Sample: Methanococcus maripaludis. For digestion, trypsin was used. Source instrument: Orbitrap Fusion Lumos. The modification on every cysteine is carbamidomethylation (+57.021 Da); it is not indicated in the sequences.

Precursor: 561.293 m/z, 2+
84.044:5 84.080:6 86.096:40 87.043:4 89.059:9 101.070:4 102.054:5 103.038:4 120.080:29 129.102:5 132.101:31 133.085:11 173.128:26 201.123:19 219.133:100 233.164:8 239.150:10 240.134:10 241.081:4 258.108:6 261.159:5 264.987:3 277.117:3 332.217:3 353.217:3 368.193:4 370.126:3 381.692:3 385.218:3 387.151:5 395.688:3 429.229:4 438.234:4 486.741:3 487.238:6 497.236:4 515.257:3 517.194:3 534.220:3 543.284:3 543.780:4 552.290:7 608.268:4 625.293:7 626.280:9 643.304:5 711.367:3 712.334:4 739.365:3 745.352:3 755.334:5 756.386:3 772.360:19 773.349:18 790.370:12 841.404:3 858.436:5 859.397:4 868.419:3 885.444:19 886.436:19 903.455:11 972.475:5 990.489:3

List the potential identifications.
1. QKQEEFLSL - 99%

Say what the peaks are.
132.101 is y1 | 219.133 is y2 | 332.217 is y3 | 385.218 is b3 | 643.304 is b5 | 790.370 is b6 | 395.688 is b6^2 | 903.455 is b7 | 990.489 is b8 | 201.123 is y2-18 | 239.150 is b2-18 | 240.134 is b2-17 | 368.193 is b3-17 | 497.236 is b4-17 | 625.293 is b5-18 | 626.280 is b5-17 | 772.360 is b6-18 | 773.349 is b6-17 | 885.444 is b7-18 | 886.436 is b7-17 | 972.475 is b8-18 | 486.741 is b8-18^2 | 487.238 is b8-17^2 | 101.070 is a1 | 552.290 is precursor-18^2 | 233.164 is internal FL-28 | 258.108 is internal QE | 261.159 is internal FL | 277.117 is internal EF | 387.151 is internal QEE | 534.220 is internal QEEF | 84.044 is Imm-E-18 | 84.080 is Imm-K-17 | 86.096 is Imm-L/I | 102.054 is Imm-E | 120.080 is Imm-F

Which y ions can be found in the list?
y1, y2 and y3.

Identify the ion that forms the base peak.
The identity of the m/z 219.133 peak is y2: the last 2 residues (SL), charge 1+.

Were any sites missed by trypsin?
Missed cleavage count: 1; located after K2.

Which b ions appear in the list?
b3, b5, b6, b7 and b8.